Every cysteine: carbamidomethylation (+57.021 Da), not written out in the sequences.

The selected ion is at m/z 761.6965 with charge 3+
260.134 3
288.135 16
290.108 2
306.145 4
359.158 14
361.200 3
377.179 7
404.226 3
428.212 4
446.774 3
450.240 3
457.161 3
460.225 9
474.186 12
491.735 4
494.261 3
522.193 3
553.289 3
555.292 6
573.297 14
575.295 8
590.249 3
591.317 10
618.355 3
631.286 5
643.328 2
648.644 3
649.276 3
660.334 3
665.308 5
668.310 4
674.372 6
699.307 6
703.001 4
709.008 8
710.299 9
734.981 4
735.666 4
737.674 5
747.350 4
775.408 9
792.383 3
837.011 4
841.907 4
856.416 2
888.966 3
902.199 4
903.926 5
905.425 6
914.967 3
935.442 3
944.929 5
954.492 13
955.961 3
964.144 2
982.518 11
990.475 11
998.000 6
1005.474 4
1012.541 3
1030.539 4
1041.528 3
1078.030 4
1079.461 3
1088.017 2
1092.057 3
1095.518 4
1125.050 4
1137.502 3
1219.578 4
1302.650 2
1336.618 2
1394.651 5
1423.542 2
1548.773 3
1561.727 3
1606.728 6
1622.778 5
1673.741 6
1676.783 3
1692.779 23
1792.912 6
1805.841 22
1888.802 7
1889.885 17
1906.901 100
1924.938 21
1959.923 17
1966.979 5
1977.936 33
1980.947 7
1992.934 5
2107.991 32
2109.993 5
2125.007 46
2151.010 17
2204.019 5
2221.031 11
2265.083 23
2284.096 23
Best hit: GTFATLSELHCDKLHVDPEN
Confidence in the match: 0.90
Competing matches: n/a
Mods: only the fixed ones
Calculated monoisotopic mass: 2282.0637 Da
Precursor error: +1.7 ppm
Share of listed intensity explained: 54%
Bonds covered: 9 of 19
Protein: Hemoglobin subunit beta (HBB, P68871)
Species: Homo sapiens
Observed mass: 2282.068 Da
Order not fixed by the main ion series: G1-T2, S7-L14, H15-V16, P18-E19
Fragment ions: {"1906.901": "y16", "2125.007": "y18", "1977.936": "y17", "2107.991": "y18-17", "1692.779": "y14", "1805.841": "y15", "1924.938": "b17", "2151.010": "b19", "1959.923": "y17-18", "1889.885": "y16-17", "288.135": "b3-18", "573.297": "b6-18", "359.158": "y3", "474.186": "y4", "591.317": "b6", "710.299": "y6", "460.225": "b5-18", "709.008": "y18^3", "377.179": "b4", "944.929": "y16-18^2", "306.145": "b3", "660.334": "b7-18", "457.161": "y4-17"}

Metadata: Sample origin: Homo sapiens. Cleaved with trypsin. The experiment used maXis as its mass spectrometer.